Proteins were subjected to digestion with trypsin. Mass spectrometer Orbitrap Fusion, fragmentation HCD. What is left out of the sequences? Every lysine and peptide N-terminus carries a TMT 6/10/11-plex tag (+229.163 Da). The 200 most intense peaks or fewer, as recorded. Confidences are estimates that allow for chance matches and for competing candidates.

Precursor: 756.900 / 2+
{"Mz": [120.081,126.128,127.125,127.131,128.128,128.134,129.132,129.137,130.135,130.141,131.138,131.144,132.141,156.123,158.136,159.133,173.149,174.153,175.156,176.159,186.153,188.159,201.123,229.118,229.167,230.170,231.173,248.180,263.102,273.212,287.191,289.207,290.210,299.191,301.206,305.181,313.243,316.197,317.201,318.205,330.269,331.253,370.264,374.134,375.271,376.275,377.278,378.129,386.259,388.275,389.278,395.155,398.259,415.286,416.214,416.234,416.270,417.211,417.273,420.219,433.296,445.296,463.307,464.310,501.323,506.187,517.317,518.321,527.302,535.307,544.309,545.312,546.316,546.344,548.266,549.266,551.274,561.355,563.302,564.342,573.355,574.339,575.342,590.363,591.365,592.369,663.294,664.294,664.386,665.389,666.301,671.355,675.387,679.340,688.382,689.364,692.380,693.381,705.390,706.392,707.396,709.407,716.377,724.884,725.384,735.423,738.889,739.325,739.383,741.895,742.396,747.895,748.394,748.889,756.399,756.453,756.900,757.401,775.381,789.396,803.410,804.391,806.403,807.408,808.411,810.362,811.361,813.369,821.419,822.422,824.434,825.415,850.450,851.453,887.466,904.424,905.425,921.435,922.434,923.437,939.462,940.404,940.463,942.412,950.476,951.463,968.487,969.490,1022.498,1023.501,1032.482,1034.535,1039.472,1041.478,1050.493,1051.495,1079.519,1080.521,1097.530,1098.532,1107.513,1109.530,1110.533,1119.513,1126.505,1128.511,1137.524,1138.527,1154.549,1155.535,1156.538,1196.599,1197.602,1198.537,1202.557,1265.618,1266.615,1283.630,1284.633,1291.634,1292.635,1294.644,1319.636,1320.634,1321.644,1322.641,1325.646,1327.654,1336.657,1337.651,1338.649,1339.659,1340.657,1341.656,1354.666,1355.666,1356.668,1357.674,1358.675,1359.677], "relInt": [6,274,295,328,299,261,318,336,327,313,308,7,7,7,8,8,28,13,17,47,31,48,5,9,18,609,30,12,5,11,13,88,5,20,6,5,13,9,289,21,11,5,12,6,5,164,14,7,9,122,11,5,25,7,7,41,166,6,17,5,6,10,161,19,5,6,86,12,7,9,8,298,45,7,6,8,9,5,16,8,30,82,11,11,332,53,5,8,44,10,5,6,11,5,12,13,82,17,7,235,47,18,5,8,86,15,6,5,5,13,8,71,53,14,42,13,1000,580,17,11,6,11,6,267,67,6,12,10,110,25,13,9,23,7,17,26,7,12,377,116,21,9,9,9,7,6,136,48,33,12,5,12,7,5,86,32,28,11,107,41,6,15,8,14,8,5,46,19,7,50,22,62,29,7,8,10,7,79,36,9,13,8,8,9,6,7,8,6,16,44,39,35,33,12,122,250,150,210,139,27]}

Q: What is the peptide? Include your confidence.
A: SVEFDDQSK (very high, 99%)

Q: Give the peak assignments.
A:
- 756.900: precursor²⁺
- 230.170: whole tag
- 757.401: precursor²⁺ isotope
- 922.434: b(6)
- 129.137: reporter ion
- 591.365: y(3)
- 127.131: reporter ion
- 130.135: reporter ion
- 129.132: reporter ion
- 130.141: reporter ion
- 131.138: reporter ion
- 128.128: reporter ion
- 545.312: b(3)
- 127.125: reporter ion
- 317.201: b(1)
- 126.128: reporter ion
- 807.408: b(5)
- 128.134: reporter ion
- 706.392: y(4)
- 416.270: b(2)
- 376.275: y(1)
- 463.307: y(2)
- 968.487: y(6)
- 388.275: a(2)
- 923.437: b(6) isotope
- 821.419: y(5)
- 1097.530: y(7)
- 289.207: a(1)
- 517.317: a(3)
- 1050.493: b(7)
- 692.380: b(4)
- 574.339: y(3)-NH3
- 747.895: precursor-H2O²⁺
- 808.411: b(5) isotope
- 1196.599: y(8)
- 748.394: precursor-H2O²⁺ isotope
- 592.369: y(3) isotope
- 969.490: y(6) isotope
- 707.396: y(4) isotope
- 1137.524: b(8)
- 546.316: b(3) isotope
- 664.386: a(4)
- 1098.532: y(7) isotope
- 1022.498: a(7)
- 1051.495: b(7) isotope
- 231.173: whole tag isotope
- 573.355: y(3)-H2O
- 1197.602: y(8) isotope
- 1079.519: y(7)-H2O
- 904.424: b(6)-H2O
- 822.422: y(5) isotope
- 398.259: b(2)-H2O
- 318.205: b(1) isotope
- 1138.527: b(8) isotope
- 464.310: y(2) isotope
- 693.381: b(4) isotope
- 417.273: b(2) isotope
- 1109.530: a(8)
- 1119.513: b(8)-H2O
- 377.278: y(1) isotope
- 748.889: precursor-H2O²⁺ 2nd isotope
- 689.364: y(4)-NH3
- 518.321: a(3) isotope
- 688.382: y(4)-H2O
- 1023.501: a(7) isotope
- 804.391: y(5)-NH3
- 1080.521: y(7)-H2O isotope
- 575.342: y(3)-NH3 isotope
- 389.278: a(2) isotope
- 789.396: b(5)-H2O
- 665.389: a(4) isotope
- 445.296: y(2)-H2O
- 229.118: int. VE
- 549.266: y(7)²⁺
- 1110.533: a(8) isotope
- 527.302: b(3)-H2O
- 131.144: reporter ion
- 950.476: y(6)-H2O
- 132.141: reporter ion isotope
- 905.425: b(6)-H2O isotope
- 378.129: int. FDD
- 506.187: int. FDDQ
- 951.463: y(6)-NH3
- 803.410: y(5)-H2O
- 120.081: immonium F
- 1032.482: b(7)-H2O
- 201.123: int. VE-CO
- 290.210: a(1) isotope
- 263.102: int. FD

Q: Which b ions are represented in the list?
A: b1, b2, b3, b4, b5, b6, b7 and b8.

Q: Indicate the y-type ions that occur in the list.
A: y1, y2, y3, y4, y5, y6, y7 and y8.